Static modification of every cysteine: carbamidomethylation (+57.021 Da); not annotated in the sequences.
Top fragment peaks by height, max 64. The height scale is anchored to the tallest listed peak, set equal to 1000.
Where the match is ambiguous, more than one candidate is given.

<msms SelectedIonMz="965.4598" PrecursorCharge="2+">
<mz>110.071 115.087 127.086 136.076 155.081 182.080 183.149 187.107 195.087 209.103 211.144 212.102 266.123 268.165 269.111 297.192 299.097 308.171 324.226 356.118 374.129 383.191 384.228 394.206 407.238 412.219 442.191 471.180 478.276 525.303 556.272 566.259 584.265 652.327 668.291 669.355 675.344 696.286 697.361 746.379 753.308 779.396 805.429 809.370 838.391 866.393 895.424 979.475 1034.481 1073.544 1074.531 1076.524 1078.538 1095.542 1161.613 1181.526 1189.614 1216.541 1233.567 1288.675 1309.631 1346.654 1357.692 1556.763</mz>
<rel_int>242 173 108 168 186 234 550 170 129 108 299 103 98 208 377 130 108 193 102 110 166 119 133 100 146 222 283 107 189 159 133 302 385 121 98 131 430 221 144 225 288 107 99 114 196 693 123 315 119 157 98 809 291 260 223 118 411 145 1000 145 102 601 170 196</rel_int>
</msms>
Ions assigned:
110.071 → H immonium
127.086 → GP-CO internal
136.076 → Y immonium
155.081 → GP internal
182.080 → y1
183.149 → PL-CO internal
187.107 → VS internal
195.087 → HG internal
209.103 → AH internal
211.144 → PL internal
212.102 → GGP internal
266.123 → AHG internal
268.165 → GPL internal
269.111 → y2
299.097 → b4-H2O
308.171 → VAH internal
324.226 → PLL internal
356.118 → b5-H2O
374.129 → b5
407.238 → HGIV internal
471.180 → b6
556.272 → a7
566.259 → b7-H2O
584.265 → b7
675.344 → y6
746.379 → y7
866.393 → b18-NH3 2+
1073.544 → y10
1216.541 → y11-NH3
1233.567 → y11
1346.654 → y12
1556.763 → y14
Shortlist:
1. GDSGGPLLCNNVAHGIVSY, almost certain, 99%
PTMs: only the fixed ones
Theoretical neutral mass: 1928.9051 Da
Error: -0.0 ppm
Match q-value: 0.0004
Observed mass: 1928.905 Da
Residues the ladder does not order: G1-G5, N10-V12, H14-V17

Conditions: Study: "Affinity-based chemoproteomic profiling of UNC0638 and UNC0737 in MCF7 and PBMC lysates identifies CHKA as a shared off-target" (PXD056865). Sample origin: Homo sapiens. Sample conditions: strain: peripheral blood mononuclear cells; material: whole cell lysate; extract: affinity pull-down on immobilised UNC0965 (biotinylated UNC0638). The proteins underwent trypsin digestion. Mass spectrometer used: Q Exactive. Peaks come from MaxQuant's processed lists, in which most multiply charged fragments are given as 1+.